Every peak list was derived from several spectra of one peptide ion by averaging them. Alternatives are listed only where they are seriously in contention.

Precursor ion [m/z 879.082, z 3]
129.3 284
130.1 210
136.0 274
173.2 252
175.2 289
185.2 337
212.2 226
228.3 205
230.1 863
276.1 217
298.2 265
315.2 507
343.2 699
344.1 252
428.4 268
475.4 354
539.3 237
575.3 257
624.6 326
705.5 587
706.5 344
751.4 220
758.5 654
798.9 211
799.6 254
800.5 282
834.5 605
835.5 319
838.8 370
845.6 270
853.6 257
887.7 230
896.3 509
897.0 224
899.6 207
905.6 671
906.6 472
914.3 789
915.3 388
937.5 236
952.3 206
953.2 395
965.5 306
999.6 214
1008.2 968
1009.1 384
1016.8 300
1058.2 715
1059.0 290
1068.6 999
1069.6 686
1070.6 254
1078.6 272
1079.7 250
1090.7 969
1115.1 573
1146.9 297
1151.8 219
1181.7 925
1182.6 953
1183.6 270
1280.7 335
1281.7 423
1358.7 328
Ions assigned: 175.2 -> y1, 276.1 -> y2, 475.4 -> y5, 705.5 -> y7, 834.5 -> y8, 905.6 -> y9, 1068.6 -> y10, 1181.7 -> y11, 1280.7 -> y12, 838.8 -> y16²⁺, 896.3 -> y17²⁺, 1090.7 -> y20²⁺, 1146.9 -> y21²⁺, 173.2 -> b2, 230.1 -> b3, 343.2 -> b4, 845.6 -> b8, 212.2 -> b3-H2O, 999.6 -> b10-H2O, 428.4 -> a5, 1016.8 -> b19²⁺ or y19²⁺, 136.0 -> immonium Y, 706.5 -> y7+i, 835.5 -> y8+i, 906.6 -> y9+i, 1069.6 -> y10+i
Likeliest peptide: DGGLLM[Oxidation]Q[Deamidated]LDGNSHVIYAETEAAGTR
Assignment confidence: 60%
Other possibilities: DGGLLM[Oxidation]QLDGN[Deamidated]SHVIYAETEAAGTR, 35%
Too few site-determining ions to place the modification firmly.

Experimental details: Source organism: Zea mays. Dissociation method: HCD. MS2 resolution: low (0.5 m/z tolerance).